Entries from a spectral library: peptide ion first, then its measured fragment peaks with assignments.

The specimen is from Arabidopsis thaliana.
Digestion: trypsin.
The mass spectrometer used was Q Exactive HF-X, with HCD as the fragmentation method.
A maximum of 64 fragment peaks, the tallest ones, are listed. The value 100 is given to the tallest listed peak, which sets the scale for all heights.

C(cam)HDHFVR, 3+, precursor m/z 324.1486
101.06 (int. 4)
109.06 (int. 13)
110.07 (int. 75) (imm. H)
111.04 (int. 9)
112.09 (int. 3) (imm. R-NH3)
113.06 (int. 3)
115.08 (int. 3)
115.09 (int. 2)
116.02 (int. 2)
116.07 (int. 2)
120.08 (int. 27) (imm. F)
123.08 (int. 5)
125.06 (int. 3)
127.04 (int. 3)
127.08 (int. 2)
129.06 (int. 6)
129.10 (int. 10)
133.04 (int. 4) (a1)
139.08 (int. 3)
141.09 (int. 2)
142.10 (int. 2)
145.05 (int. 3)
147.11 (int. 2)
154.10 (int. 2)
155.08 (int. 3)
156.08 (int. 14)
158.09 (int. 3) (y1-NH3)
166.06 (int. 2)
167.07 (int. 3)
169.09 (int. 34)
171.15 (int. 7)
172.13 (int. 2)
175.12 (int. 23) (y1)
181.58 (int. 3)
185.08 (int. 6)
187.10 (int. 5)
219.15 (int. 4)
223.09 (int. 5)
225.10 (int. 3)
237.11 (int. 4)
243.12 (int. 3)
244.08 (int. 2)
247.13 (int. 3)
248.16 (int. 3)
253.09 (int. 16)
258.10 (int. 4)
259.16 (int. 3)
261.60 (int. 6)
274.19 (int. 17) (y2)
275.12 (int. 13)
279.66 (int. 2) (y4++)
281.07 (int. 4)
289.13 (int. 2)
292.16 (int. 7)
298.10 (int. 4) (b2)
318.47 (int. 4) (p-NH3+++)
343.00 (int. 100)
385.73 (int. 4)
394.17 (int. 6)
396.10 (int. 3)
413.12 (int. 2) (b3)
421.25 (int. 20) (y3)
448.28 (int. 5)
558.32 (int. 5) (y4)
Posterior probability: 0.99